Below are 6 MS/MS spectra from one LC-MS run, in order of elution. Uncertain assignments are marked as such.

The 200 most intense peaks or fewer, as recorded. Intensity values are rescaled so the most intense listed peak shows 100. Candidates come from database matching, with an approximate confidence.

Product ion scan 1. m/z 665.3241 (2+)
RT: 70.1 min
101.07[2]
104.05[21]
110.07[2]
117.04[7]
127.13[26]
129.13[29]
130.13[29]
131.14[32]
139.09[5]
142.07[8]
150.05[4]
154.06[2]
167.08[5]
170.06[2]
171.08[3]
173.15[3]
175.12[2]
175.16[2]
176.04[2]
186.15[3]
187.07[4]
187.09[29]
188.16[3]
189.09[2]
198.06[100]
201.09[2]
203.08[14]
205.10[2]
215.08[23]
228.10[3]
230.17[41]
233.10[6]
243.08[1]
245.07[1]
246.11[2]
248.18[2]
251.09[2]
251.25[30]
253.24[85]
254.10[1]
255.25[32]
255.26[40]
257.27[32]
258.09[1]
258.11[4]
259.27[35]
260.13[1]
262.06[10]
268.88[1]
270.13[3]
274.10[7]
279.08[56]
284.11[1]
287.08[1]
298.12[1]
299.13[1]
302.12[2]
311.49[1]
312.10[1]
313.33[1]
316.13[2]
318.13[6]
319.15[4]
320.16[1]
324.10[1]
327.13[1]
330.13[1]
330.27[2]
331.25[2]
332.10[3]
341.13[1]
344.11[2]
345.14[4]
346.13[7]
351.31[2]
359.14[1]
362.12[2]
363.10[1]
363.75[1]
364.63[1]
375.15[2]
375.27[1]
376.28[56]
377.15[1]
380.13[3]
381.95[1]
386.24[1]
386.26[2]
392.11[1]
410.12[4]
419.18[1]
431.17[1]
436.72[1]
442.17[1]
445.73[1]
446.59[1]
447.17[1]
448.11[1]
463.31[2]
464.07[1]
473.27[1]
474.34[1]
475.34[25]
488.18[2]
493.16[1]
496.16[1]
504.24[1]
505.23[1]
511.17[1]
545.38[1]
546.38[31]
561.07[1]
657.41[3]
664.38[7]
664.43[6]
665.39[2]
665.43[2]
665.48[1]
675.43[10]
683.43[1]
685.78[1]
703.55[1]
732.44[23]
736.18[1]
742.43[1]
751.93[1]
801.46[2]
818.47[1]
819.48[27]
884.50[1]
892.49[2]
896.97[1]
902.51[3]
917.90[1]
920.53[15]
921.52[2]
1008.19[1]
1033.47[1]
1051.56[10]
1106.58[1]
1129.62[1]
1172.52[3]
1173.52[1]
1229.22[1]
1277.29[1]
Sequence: MM(ox)MTSGEAVK(tmt) (favoured); M(ox)MMTSGEAVK(tmt) (outside chance)
The fragments leave the site open.
Organism: Mytilus galloprovincialis
What each peak is, taking the likeliest candidate:
- y1, 376.28
- y2, 475.34
- y3, 546.38
- y4, 675.43
- y5, 732.44
- y6, 819.48
- y7, 920.53
- y8, 1051.56
- b2, 279.08
- b3, 410.12
- b4, 511.17
- y4-H2O, 657.41
- y6-H2O, 801.46
- y7-H2O, 902.51
- b2-CH4SO, 215.08
- b3-CH4SO, 346.13
- b3-H2O, 392.11
- b4-CH4SO, 447.17
- b4-H2O, 493.16
- a2, 251.09
- int. TSG-H2O, 228.10
- int. TSG, 246.11
- int. GEA, 258.11
- int. SGE, 274.10
- int. SGEA, 345.14
- int. M(ox)MT-H2O, 362.12
- int. TSGE, 375.15
- int. MTSG, 377.15
- int. M(ox)MT, 380.13
- immonium M, 104.05
- intact tag, 230.17
- reporter, 127.13
- reporter, 129.13
- reporter, 130.13
- reporter, 131.14

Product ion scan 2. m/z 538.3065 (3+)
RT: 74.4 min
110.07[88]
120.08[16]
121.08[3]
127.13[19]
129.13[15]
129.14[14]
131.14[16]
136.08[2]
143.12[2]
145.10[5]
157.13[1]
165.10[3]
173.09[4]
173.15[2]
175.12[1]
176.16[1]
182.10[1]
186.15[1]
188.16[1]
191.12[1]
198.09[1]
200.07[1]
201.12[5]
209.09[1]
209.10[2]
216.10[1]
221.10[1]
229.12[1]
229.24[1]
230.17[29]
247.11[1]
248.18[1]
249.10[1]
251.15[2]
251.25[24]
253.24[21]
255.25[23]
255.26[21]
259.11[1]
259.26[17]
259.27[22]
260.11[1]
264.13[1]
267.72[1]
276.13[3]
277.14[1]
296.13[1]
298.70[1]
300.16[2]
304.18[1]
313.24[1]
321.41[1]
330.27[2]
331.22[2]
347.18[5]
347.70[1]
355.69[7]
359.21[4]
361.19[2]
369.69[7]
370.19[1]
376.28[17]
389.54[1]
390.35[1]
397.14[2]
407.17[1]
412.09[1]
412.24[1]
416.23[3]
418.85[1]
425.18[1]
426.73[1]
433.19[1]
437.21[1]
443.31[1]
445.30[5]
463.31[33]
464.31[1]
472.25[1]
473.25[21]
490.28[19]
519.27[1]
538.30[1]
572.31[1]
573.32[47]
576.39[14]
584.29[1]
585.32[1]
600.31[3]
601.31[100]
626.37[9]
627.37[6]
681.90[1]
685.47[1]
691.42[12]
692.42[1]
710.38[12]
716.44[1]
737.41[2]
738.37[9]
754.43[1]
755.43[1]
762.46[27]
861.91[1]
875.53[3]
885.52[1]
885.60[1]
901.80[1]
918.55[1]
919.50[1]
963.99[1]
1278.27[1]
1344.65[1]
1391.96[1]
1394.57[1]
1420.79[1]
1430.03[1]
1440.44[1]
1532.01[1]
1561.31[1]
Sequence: (tmt)-Q(deam)GGQHIADISK(tmt) (secure)
Molecular formula: C64[13C]8H119N17[15N]2O22; Bond coverage: 10 of 10; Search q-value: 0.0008; Organism: Mytilus galloprovincialis
What each peak is:
- y1, 376.28
- y2, 463.31
- y3, 576.39
- y4, 691.42
- y5, 762.46
- y6, 875.53
- b1, 359.21
- b2, 416.23
- b3, 473.25
- b4, 601.31
- b5, 738.37
- b5 2+, 369.69
- b8 2+, 519.27
- b4-NH3, 584.29
- a1, 331.22
- a4, 573.32
- a5, 710.38
- precursor 3+, 538.30
- int. IS, 201.12
- int. DI, 229.12
- int. HI, 251.15
- int. IAD, 300.16
- int. HIAD, 437.21
- immonium H, 110.07
- intact tag, 230.17
- reporter, 127.13
- reporter, 129.13
- reporter, 129.14
- reporter, 131.14
- b5 2+ M+1, 370.19
- y2 M+1, 464.31
- y4 M+1, 692.42

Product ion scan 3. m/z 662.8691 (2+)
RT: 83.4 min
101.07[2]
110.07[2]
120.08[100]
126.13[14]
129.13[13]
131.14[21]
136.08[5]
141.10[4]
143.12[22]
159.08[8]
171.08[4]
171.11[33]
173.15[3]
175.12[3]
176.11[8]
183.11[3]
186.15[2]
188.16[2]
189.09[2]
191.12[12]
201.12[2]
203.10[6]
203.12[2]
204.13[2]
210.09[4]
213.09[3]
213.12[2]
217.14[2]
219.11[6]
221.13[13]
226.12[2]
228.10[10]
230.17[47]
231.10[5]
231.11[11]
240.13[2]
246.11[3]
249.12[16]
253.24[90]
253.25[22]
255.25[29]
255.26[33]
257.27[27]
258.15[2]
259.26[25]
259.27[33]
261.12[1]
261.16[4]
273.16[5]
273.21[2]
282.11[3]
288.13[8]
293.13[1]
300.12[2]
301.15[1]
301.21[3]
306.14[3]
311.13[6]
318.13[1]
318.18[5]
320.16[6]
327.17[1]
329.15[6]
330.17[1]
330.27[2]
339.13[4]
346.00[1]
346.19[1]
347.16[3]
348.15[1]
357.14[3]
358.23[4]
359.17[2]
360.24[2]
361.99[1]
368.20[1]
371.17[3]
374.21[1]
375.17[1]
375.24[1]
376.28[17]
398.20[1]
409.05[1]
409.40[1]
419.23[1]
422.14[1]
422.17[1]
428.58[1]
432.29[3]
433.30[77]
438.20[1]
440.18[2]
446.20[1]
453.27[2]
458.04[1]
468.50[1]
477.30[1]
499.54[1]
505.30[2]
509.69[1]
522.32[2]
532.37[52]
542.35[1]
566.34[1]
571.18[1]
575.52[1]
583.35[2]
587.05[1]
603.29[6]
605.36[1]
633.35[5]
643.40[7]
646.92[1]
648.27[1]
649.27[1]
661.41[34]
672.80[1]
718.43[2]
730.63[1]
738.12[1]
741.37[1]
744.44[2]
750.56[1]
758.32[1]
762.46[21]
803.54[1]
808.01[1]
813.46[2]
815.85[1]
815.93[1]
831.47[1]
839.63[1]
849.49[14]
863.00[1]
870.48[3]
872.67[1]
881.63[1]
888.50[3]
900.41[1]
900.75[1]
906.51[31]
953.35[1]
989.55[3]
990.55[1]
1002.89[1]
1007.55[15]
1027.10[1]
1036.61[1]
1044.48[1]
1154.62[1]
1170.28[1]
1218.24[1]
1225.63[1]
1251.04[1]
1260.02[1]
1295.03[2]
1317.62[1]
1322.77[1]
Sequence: VAFTGSTEVGK(tmt) (secure)
Molecular formula: C56[13C]4H98N13[15N]O19; Bond coverage: 8 of 10; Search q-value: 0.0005
What each peak is:
- y1, 376.28
- y2, 433.30
- y3, 532.37
- y5, 762.46
- y6, 849.49
- y7, 906.51
- y8, 1007.55
- y9, 1154.62
- b2, 171.11
- b3, 318.18
- b4, 419.23
- y4-H2O, 643.40
- y5-H2O, 744.44
- y6-H2O, 831.47
- y7-H2O, 888.50
- y8-H2O, 989.55
- a2, 143.12
- int. TG, 159.08
- int. ST-H2O, 171.08
- int. ST, 189.09
- int. AF-CO, 191.12
- int. TE-CO, 203.10
- int. TE-H2O, 213.09
- int. AF, 219.11
- int. FT-CO, 221.13
- int. TGS-H2O, 228.10
- int. TE, 231.10
- int. FT-H2O, 231.11
- int. TGS, 246.11
- int. FT, 249.12
- int. FTG-H2O, 288.13
- int. STE-H2O, 300.12
- int. FTG, 306.14
- int. STE, 318.13
- int. AFT, 320.16
- int. TEV, 330.17
- int. TGST, 347.16
- immonium F, 120.08
- intact tag, 230.17
- reporter, 126.13
- reporter, 129.13
- reporter, 131.14
- y8-H2O M+1, 990.55

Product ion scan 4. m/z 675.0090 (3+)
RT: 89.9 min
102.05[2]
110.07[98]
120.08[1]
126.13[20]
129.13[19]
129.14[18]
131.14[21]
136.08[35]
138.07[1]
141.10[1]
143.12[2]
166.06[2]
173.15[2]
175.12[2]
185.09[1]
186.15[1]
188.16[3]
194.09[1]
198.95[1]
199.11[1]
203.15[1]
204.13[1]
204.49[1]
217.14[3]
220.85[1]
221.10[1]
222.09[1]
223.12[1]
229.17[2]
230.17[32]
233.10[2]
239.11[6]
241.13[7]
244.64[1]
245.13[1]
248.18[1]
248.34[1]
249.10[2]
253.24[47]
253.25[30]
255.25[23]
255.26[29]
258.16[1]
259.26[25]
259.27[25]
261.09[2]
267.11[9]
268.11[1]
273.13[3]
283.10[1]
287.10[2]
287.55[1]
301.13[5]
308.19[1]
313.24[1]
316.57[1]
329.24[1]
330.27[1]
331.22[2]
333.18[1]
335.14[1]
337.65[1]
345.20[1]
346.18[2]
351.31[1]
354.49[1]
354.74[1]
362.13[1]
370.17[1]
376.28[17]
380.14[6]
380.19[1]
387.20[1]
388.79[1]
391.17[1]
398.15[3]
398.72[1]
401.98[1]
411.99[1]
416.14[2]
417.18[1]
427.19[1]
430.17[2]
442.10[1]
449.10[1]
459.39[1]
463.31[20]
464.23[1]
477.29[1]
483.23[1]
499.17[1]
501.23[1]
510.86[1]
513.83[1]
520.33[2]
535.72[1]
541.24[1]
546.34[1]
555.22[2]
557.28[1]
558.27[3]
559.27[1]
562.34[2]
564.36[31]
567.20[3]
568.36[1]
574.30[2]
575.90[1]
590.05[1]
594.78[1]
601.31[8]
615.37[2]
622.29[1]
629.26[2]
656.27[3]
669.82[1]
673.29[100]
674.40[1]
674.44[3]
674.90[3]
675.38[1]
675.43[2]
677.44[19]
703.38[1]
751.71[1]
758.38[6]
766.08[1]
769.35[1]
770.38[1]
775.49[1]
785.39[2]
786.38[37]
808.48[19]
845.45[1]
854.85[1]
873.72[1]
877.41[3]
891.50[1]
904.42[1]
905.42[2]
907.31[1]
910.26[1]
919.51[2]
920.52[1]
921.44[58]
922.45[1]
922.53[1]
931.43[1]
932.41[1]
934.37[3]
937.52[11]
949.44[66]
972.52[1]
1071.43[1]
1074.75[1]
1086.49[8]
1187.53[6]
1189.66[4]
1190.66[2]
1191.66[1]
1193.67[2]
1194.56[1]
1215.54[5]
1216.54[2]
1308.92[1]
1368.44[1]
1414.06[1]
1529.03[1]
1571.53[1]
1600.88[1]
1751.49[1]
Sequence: TREGNDLYHEMITSK(tmt) (secure)
Molecular formula: C83[13C]4H140N23[15N]O29S; Bond coverage: 12 of 14; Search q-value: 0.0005; Organism: Mytilus galloprovincialis
What each peak is:
- y1, 376.28
- y2, 463.31
- y3, 564.36
- y4, 677.44
- y5, 808.48
- y6, 937.52
- b2, 258.16
- b3, 387.20
- b5, 558.27
- b6, 673.29
- b7, 786.38
- b8, 949.44
- b9, 1086.49
- b10, 1215.54
- y3-H2O, 546.34
- y6-H2O, 919.51
- b2-NH3, 241.13
- b3-NH3, 370.17
- b4-NH3, 427.19
- b5-NH3, 541.24
- b6-NH3, 656.27
- b7-NH3, 769.35
- b8-H2O, 931.43
- b8-NH3, 932.41
- a7, 758.38
- a8, 921.44
- int. MI-CO, 217.14
- int. EM-CO, 233.10
- int. HE-CO, 239.11
- int. MI, 245.13
- int. HE-H2O, 249.10
- int. EM, 261.09
- int. HE, 267.11
- int. YH-CO, 273.13
- int. GND, 287.10
- int. YH, 301.13
- int. MIT, 346.18
- int. HEM-H2O, 380.14
- int. HEM, 398.15
- int. EGND, 416.14
- int. YHE, 430.17
- immonium E, 102.05
- immonium H, 110.07
- immonium Y, 136.08
- intact tag, 230.17
- reporter, 126.13
- reporter, 129.13
- reporter, 129.14
- reporter, 131.14
- int. HE M+1, 268.11
- b5 M+1, 559.27
- y6-H2O M+1, 920.52
- a8 M+1, 922.45
- b10 M+1, 1216.54

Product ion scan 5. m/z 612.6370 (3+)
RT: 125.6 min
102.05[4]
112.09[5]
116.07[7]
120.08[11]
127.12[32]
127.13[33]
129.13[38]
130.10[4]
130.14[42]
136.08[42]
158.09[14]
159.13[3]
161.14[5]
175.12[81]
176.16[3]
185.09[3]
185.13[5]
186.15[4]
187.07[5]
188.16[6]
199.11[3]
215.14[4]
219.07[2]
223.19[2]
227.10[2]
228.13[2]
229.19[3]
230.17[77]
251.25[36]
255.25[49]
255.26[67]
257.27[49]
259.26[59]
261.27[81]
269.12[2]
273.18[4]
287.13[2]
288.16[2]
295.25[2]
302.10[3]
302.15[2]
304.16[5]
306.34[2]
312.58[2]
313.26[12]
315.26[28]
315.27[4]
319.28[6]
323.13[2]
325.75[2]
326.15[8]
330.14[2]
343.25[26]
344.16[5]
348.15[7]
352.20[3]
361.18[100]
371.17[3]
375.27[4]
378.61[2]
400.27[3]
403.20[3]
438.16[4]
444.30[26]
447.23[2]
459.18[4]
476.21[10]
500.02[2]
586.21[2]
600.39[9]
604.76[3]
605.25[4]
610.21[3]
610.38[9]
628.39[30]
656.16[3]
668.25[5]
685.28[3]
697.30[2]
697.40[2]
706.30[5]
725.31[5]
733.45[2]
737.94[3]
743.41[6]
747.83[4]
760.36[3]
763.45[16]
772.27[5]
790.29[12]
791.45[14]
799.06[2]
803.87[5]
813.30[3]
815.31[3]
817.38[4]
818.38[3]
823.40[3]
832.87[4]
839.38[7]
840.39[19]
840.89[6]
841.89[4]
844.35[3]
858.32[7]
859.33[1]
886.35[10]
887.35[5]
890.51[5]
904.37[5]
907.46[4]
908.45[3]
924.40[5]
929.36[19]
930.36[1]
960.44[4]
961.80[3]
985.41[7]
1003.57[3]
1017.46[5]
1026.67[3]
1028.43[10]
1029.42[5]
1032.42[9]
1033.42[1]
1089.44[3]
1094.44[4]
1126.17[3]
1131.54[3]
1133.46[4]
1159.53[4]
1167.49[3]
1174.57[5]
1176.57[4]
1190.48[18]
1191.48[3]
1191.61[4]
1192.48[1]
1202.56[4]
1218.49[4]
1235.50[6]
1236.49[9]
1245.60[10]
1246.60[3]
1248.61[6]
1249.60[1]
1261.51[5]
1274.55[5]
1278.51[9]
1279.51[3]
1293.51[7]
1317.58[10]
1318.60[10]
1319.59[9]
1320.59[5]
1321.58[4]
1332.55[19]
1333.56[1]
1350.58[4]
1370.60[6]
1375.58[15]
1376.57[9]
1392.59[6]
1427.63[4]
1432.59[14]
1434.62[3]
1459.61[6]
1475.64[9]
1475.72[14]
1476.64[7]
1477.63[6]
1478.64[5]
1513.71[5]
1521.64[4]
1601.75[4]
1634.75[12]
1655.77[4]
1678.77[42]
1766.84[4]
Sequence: none found

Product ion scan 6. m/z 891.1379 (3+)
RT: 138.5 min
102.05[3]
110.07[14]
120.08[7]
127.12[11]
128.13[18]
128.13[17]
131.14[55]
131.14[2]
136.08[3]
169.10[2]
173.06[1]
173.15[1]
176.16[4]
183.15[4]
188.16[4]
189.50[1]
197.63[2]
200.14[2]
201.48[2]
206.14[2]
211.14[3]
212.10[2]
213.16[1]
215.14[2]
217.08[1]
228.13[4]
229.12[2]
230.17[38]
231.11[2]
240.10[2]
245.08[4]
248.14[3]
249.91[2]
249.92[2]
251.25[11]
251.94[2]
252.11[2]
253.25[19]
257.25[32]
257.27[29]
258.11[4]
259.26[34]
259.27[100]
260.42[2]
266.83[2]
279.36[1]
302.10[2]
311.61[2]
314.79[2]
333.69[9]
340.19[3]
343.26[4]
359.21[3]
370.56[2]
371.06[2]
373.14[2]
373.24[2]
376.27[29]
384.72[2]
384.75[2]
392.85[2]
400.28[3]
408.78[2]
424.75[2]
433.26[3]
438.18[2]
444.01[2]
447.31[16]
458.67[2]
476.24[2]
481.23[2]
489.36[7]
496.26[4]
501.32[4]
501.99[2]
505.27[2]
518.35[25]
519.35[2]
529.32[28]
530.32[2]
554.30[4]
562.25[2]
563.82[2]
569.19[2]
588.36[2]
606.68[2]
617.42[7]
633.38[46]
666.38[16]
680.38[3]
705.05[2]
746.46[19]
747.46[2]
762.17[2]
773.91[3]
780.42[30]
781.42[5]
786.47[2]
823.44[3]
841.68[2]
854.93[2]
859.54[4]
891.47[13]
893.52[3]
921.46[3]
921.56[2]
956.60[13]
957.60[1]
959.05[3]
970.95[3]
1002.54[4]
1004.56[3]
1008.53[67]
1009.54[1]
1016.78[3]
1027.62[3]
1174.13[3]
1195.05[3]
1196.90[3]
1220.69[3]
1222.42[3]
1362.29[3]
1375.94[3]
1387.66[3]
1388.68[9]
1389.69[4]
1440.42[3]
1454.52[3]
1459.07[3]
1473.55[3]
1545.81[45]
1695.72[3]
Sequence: (tmt)-LGEHNIDVLEGN(deam)EQFIN(deam)AAK(tmt) (favoured); (tmt)-LGEHNIDVLEGNEQ(deam)FIN(deam)AAK(tmt) (outside chance)
The fragments leave the site open.
Organism: Sus scrofa
What each peak is, taking the likeliest candidate:
- y1, 376.27
- y2, 447.31
- y3, 518.35
- y4, 633.38
- y5, 746.46
- y6, 893.52
- b1, 343.26
- b2, 400.28
- b3, 529.32
- b4, 666.38
- b4 2+, 333.69
- b5, 780.42
- b7, 1008.53
- b8 2+, 554.30
- b9, 1220.69
- y7-NH3, 1004.56
- y13-H2O 2+, 823.44
- b7-NH3 2+, 496.26
- a3, 501.32
- int. N(deam)AA, 258.11
- int. EGN(deam), 302.10
- int. N(deam)EQ, 373.14
- immonium E, 102.05
- immonium H, 110.07
- immonium F, 120.08
- intact tag, 230.17
- reporter, 127.12
- reporter, 128.13
- reporter, 128.13
- reporter, 131.14
- reporter, 131.14
- y3 M+1, 519.35
- b3 M+1, 530.32
- y5 M+1, 747.46
- b5 M+1, 781.42
- b7 M+1, 1009.54

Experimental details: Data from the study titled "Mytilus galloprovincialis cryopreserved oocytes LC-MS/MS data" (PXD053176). The origin of the sample is Mytilus galloprovincialis. Sample conditions: material: oocytes; multiplexed conditions: seawater control, DMSO 1.5 M, ethylene glycol 1.5 M, each cryoprotectant with flash freezing or monitored slow freezing; fraction: 3. The enzyme used for digestion was trypsin. Spectra were acquired on LTQ Orbitrap Elite.